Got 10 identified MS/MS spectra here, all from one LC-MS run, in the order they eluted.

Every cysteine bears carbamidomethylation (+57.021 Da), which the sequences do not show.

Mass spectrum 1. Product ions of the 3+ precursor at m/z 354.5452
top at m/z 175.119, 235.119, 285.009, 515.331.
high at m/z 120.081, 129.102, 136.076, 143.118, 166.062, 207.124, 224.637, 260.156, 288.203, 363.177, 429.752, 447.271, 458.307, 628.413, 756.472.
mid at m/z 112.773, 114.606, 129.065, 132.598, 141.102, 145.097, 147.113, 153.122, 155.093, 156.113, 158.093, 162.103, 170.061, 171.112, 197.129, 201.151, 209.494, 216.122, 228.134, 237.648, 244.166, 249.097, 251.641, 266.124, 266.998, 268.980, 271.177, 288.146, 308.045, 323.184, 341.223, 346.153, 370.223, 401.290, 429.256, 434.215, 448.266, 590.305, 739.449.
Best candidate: APHQLGGLLR
Confidence: 99%
Could also be: none in contention
Intensity explained: 56%
Protein's organism: Cupriavidus metallidurans
Order taken from the database: A1-P2
What each peak is:
141.102	a2
143.118	internal LG-28
158.093	y1-17
171.112	internal LG
175.119	y1
201.151	y3^2
207.124	internal PH-28
228.134	internal LGG
235.119	internal PH
266.124	internal HQ
271.177	y2-17
288.146	b3-18
288.203	y2
363.177	internal PHQ
370.223	y7-17^2
401.290	y3
434.215	b4
447.271	y8^2
458.307	y4
515.331	y5
590.305	internal PHQLGG
628.413	y6
739.449	y7-17
756.472	y7

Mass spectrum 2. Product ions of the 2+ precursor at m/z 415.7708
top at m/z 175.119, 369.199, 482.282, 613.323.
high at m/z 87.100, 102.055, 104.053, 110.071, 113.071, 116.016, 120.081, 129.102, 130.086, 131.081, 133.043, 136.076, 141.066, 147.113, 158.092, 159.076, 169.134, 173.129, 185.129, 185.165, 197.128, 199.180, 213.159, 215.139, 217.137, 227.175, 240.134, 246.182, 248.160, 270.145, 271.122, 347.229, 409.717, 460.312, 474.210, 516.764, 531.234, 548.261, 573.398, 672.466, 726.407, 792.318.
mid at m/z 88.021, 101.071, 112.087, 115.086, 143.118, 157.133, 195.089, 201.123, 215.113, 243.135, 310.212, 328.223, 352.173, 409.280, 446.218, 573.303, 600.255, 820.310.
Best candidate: GTVLITVK
Confidence: 99%
Could also be: none in contention
Intensity explained: 23%
Protein's organism: Cupriavidus metallidurans
Order taken from the database: G1-T2
What each peak is:
129.102	y1-18
130.086	y1-17
131.081	a2
141.066	b2-18
147.113	y1
159.076	b2
240.134	b3-18
246.182	y2
328.223	y6-17^2
347.229	y3
460.312	y4
573.398	y5
672.466	y6
Looks chimeric with: MRGEGCEIIMIGHR [z=4] - y1 175.119, y3 369.199, b4 474.210, y4 482.282, b5 531.234, y5 613.323, y6 726.407, b7 820.310

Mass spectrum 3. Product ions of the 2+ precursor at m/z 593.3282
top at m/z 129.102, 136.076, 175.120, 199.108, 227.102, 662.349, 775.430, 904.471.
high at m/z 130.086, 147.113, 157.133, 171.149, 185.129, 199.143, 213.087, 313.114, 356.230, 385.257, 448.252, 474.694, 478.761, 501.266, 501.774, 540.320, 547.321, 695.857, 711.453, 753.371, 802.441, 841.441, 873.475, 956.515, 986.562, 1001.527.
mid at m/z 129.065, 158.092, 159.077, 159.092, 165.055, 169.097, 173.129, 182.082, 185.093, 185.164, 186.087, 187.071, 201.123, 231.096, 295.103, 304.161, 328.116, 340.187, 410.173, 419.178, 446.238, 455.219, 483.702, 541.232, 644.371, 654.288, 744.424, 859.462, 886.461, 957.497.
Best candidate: LAPEIDVTATR
Confidence: 99%
Could also be: none in contention
Intensity explained: 33%
Protein's organism: Cupriavidus metallidurans
Order taken from the database: L1-A2, T8-T10
What each peak is:
157.133	a2
158.092	y1-17
175.120	y1
185.129	b2
340.187	internal PEI
448.252	y4
501.266	y9^2
547.321	y5
662.349	y6
775.430	y7
886.461	y8-18
904.471	y8
1001.527	y9

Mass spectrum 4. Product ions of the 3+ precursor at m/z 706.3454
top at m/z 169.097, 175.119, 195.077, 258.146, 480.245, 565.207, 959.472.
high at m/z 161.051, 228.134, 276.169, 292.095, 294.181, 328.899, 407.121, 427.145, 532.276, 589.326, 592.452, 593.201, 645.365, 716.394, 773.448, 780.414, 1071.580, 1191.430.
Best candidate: QAIHASATNTYDAQLDLER
Confidence: 90%
Could also be: none in contention
Intensity explained: 28%
Protein's organism: Cupriavidus metallidurans
Order taken from the database: Q1-T8, N9-Y11, D12-Q14, D16-E18
What each peak is:
175.119	y1
480.245	y8^2
532.276	y4
645.365	y5
780.414	b8
959.472	y8

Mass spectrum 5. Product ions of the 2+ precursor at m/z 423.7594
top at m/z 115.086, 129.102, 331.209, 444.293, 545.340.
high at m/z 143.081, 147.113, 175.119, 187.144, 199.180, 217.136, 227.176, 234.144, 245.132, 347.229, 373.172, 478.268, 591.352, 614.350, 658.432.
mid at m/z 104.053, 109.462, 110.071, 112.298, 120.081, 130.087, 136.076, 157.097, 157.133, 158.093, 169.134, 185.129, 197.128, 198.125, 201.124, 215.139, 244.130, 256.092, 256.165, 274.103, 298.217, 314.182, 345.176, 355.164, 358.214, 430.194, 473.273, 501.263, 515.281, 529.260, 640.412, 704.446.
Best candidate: AALLMLSK
Confidence: 99%
Could also be: none in contention
Intensity explained: 34%
Protein's organism: Cupriavidus metallidurans
Order taken from the database: none
What each peak is:
104.053	imm M
115.086	a2
129.102	y1-18
130.087	y1-17
143.081	b2
147.113	y1
234.144	y2
256.165	b3
347.229	y3
358.214	internal LLM
478.268	y4
591.352	y5

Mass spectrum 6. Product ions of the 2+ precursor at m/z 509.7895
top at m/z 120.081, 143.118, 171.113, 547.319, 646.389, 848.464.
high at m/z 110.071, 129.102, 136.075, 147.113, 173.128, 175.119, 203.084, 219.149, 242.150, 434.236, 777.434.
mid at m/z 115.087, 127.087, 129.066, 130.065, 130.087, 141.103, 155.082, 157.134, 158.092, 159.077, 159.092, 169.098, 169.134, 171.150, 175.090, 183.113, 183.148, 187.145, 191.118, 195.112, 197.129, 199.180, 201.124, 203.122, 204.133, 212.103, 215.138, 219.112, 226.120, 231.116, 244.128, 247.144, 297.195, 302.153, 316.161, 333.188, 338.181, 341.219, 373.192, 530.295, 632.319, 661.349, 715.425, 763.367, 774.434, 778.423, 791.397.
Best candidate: GIAMVLTGTR
Confidence: 99%
Could also be: none in contention
Intensity explained: 56%
Protein's organism: Cupriavidus metallidurans
Order taken from the database: G1-I2, G8-T9
What each peak is:
143.118	a2
158.092	y1-17
159.077	internal TG
171.113	b2
175.090	internal AM-28
175.119	y1
187.145	internal LT-28
197.129	internal LT-18
203.084	internal AM
203.122	internal MV-28
215.138	internal LT
231.116	internal MV
242.150	b3
302.153	internal AMV
316.161	y3-17
333.188	y3
373.192	b4
434.236	y4
530.295	y5-17
547.319	y5
646.389	y6
777.434	y7
848.464	y8

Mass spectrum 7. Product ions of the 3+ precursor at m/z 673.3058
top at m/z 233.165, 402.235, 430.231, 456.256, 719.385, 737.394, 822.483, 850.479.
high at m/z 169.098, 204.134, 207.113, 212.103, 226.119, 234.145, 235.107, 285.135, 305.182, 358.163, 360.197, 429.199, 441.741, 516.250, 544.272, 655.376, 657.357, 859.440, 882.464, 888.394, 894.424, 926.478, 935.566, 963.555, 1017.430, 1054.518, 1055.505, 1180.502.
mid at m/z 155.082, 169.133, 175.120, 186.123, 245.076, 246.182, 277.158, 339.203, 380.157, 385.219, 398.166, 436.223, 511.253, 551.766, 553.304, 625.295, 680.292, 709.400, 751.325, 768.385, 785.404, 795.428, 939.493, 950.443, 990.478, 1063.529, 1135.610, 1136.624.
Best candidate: IFGTASNFYEHADEMGTK
Confidence: 85%
Could also be: none in contention
Intensity explained: 10%
Protein's organism: Cupriavidus metallidurans
Order taken from the database: I1-F8, D13-E14, G16-K18
What each peak is:
233.165	a2
305.182	y3
436.223	y4
680.292	y6
751.325	y7
888.394	y8
1017.430	y9
1180.502	y10

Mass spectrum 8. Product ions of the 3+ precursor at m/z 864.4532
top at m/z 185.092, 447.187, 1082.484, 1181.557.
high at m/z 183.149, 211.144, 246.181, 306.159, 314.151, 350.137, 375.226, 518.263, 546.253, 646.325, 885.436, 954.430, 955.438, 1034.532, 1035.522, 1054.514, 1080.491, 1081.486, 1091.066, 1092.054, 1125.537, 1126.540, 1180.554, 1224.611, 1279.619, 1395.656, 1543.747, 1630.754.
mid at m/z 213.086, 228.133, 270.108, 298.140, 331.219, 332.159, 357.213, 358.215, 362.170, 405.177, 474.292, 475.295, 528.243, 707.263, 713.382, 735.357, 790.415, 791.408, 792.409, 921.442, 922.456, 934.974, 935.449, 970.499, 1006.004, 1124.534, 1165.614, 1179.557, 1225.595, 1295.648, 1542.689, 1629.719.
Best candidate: AEPLLGAAVAGTDATSEPVLNPADRR
Confidence: 90%
Could also be: none in contention
Intensity explained: 12%
Protein's organism: Cupriavidus metallidurans
Order taken from the database: A1-P3, A10-D13, A14-D24
What each peak is:
298.140	b3
331.219	y2
713.382	y13^2
885.436	y17^2
934.974	y18^2
970.499	y19^2
1006.004	y20^2
1034.532	y21^2
1091.066	y22^2

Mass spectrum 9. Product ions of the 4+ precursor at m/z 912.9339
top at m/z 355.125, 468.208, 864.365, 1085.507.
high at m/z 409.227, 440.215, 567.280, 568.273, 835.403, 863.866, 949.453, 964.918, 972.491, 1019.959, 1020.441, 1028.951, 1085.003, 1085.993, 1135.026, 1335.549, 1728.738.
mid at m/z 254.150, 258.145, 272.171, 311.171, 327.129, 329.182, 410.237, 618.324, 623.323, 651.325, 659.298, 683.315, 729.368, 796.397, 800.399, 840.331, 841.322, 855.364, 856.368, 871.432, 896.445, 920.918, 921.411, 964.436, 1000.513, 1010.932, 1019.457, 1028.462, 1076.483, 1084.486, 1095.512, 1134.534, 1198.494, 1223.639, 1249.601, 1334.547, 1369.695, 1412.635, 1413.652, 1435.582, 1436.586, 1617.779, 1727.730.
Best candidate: FVDKQPPTSWNIAAANEYGFYSNVNPDVDHPR
Confidence: 90%
Could also be: none in contention
Intensity explained: 13%
Protein's organism: Cupriavidus metallidurans
Order taken from the database: F1-Q5, P6-S9, W10-F20, S22-V24, P26-D27, V28-D29, P31-R32
What each peak is:
272.171	y2
409.227	y3
618.324	b5
623.323	y5
835.403	y7
896.445	b8-17
949.453	y8
1000.513	b9
1249.601	y11
1412.635	y12

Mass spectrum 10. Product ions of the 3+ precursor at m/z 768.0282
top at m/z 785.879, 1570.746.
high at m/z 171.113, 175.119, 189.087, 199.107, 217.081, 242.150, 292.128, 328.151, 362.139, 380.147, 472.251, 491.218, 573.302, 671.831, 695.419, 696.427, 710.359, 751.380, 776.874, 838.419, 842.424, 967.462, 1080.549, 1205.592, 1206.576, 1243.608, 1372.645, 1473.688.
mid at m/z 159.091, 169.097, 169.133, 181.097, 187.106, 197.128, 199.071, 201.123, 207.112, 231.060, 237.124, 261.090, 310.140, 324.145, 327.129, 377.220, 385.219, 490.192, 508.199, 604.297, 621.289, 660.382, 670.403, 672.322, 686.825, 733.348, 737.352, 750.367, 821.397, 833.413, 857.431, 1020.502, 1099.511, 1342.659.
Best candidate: DDMEVAIWHGQSASDQLMLR
Confidence: 90%
Could also be: none in contention
Intensity explained: 13%
Protein's organism: Cupriavidus metallidurans
Order taken from the database: M3-A6, I7-W8, G10-Q11, S12-D15, Q16-L19
What each peak is:
159.091	imm W
175.119	y1
231.060	b2
660.382	y5
671.831	y12^2
821.397	y14^2
1020.502	y9
1205.592	y11
1342.659	y12
Looks chimeric with: DTYAGLIPTEYLEQHTPAER [z=3] - b2 217.081, b3 380.147, y4 472.251, b5 508.199, b6 621.289, y6 710.359, y7 838.419, y8 967.462, y10 1243.608, y11 1372.645, y12 1473.688, y13 1570.746

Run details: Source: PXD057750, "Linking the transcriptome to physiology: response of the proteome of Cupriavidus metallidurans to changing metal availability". Sample organism: Cupriavidus metallidurans CH34. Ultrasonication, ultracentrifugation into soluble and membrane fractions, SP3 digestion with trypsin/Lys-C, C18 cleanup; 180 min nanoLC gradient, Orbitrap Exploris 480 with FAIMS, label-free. Sample conditions: medium: Tris-buffered mineral salt medium with sodium gluconate. The enzyme used for digestion was trypsin. Which instrument and fragmentation? Orbitrap Exploris 480 and HCD.